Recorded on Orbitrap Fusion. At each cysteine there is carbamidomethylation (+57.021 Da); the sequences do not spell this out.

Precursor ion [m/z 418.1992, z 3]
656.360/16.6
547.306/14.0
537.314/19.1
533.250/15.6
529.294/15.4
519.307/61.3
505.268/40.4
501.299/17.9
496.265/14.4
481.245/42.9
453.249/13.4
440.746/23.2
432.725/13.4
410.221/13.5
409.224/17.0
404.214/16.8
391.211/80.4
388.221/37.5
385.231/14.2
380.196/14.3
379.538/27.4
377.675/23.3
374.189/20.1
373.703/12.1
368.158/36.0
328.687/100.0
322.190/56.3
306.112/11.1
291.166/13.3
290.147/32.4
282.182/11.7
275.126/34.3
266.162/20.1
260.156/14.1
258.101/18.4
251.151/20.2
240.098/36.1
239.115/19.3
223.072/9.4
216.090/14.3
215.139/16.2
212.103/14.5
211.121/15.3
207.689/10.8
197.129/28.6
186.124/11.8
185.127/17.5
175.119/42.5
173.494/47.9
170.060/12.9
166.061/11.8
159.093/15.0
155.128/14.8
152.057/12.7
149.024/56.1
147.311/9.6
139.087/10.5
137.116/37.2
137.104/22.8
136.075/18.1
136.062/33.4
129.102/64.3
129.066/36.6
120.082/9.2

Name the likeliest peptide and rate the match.
1. QQEIHKS[Phospho]FR, almost certain, 99%

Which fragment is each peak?
120.082	immonium F
175.119	y1
239.115	b2-H2O
240.098	b2-NH3
260.156	y4-H3PO4++
322.190	y2
328.687	y5-H3PO4++
368.158	b3-H2O
373.703	b6-H2O++
374.189	b6-NH3++
377.675	y5++
380.196	int. EIH
385.231	y6-H3PO4++
391.211	y3-H3PO4
481.245	b4-H2O
519.307	y4-H3PO4
656.360	y5-H3PO4

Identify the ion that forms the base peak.
m/z 328.687: y5-H3PO4++, the last 5 residues (HKSFR), charge 2+ after loss of phosphoric acid.

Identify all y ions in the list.
y1, y2 and y5.

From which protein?
Rho GTPase-activating protein 21 (ARHGAP21, Q5T5U3), residues 546 to 554.

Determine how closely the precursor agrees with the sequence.
Against the calculated m/z of 418.1993, the error is -0.3 ppm.